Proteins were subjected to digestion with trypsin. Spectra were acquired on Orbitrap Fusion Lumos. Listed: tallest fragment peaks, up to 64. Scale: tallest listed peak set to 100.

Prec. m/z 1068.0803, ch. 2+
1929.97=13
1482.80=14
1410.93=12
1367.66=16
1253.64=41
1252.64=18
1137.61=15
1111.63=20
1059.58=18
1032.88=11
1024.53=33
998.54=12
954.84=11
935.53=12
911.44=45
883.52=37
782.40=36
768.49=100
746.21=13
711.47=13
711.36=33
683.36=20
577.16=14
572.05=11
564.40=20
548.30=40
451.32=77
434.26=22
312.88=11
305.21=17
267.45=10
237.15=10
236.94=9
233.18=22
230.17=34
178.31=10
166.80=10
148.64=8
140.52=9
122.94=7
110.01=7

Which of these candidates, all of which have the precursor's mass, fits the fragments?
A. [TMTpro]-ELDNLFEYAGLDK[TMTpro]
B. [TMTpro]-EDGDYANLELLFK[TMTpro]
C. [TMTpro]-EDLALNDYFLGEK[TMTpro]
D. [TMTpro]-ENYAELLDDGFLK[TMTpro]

D; [TMTpro]-ENYAELLDDGFLK[TMTpro]. Compare the matched b and y ions: 2 for A, 3 for B, 2 for C and 16 for D.

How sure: 0.99
Fragment ions: 305.21: cleaved tag, 434.26: b1, 451.32: y1, 548.30: b2, 564.40: y2, 683.36: a3, 711.36: b3, 711.47: y3, 768.49: y4, 782.40: b4, 883.52: y5, 911.44: b5, 998.54: y6, 1024.53: b6, 1111.63: y7, 1137.61: b7, 1252.64: b8, 1367.66: b9